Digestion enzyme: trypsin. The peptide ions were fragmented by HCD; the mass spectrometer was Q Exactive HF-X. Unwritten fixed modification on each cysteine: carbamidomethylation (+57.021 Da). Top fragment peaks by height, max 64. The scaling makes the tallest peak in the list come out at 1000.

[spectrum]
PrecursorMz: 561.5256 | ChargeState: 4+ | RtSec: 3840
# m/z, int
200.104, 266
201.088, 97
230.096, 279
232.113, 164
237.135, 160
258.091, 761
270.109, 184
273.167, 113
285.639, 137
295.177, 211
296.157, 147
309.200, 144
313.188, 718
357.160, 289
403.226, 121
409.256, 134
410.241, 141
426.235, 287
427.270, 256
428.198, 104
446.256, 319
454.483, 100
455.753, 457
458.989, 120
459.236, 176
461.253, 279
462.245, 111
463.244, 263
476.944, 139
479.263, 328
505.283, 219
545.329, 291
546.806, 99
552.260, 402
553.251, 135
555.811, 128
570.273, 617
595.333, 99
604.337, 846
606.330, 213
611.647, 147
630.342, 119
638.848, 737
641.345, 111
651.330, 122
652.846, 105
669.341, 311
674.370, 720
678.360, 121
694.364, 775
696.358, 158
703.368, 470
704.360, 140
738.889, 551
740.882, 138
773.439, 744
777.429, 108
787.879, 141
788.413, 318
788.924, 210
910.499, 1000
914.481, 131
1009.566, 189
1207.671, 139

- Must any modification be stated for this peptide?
  Yes, it bears phosphorylation on S9 and a heavy SILAC label on R19.

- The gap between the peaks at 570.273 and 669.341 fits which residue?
  gap=99.068; residue=valine (V); residue mass=99.068

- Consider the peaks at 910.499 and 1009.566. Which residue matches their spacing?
  Here the gap is 99.067, a match for valine (V) with its residue mass of 99.068.

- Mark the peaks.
  910.499  y7
604.337  y10(2+)
258.091  int. PC
773.439  y6
638.848  y11-H3PO4(2+)
674.370  y5
313.188  b3
570.273  b5
738.889  y13-H3PO4(2+)
703.368  y12-H3PO4(2+)
455.753  y7(2+)
552.260  b5-H2O
446.256  y3
669.341  b6
545.329  y4
357.160  int. PCV
230.096  int. PC-CO
200.104  b2
505.283  y8(2+)
295.177  b3-H2O
1009.566  y8
237.135  int. VH
309.200  y2
787.879  y13(2+)
410.241  b4
1207.671  y10
553.251  b5-NH3
555.811  y9(2+)
651.330  b6-H2O
403.226  y10(3+)
273.167  y4(2+)
641.345  a6
428.198  int. PCVA
595.333  y10-H2O(2+)
546.806  y9-H2O(2+)
201.088  int. AE

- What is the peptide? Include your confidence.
  QALPCVAES(ph)PTVHVEVHQR(+6)
Confidence: 0.99
Runners-up: none close

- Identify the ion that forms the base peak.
  Peak at m/z 910.499, assigned y7: the last 7 residues (HVEVHQR), charge 1+.

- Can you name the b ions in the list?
  b2, b3, b4, b5 and b6.

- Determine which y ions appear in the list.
  y2, y3, y4, y5, y6, y7, y8, y9, y10 and y13.